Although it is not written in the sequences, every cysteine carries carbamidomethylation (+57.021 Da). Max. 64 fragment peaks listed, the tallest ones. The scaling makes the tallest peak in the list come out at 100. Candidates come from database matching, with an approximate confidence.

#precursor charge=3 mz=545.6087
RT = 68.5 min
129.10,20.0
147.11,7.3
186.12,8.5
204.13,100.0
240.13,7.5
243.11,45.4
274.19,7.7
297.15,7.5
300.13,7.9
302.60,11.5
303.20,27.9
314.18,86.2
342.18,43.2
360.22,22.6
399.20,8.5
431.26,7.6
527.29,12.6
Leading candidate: GKAYHVAAAFPSACGK [possible, 60%] / anything else [possible, 40%]
Identified fragments:
204.13	y2
129.10	y1-18
186.12	b2
240.13	b3-17
147.11	y1

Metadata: Derived from Microbacterium sp. Experimental condition: strain: Viu2A. Peptides were produced with trypsin as the protease. The instrument in this experiment was Q Exactive HF.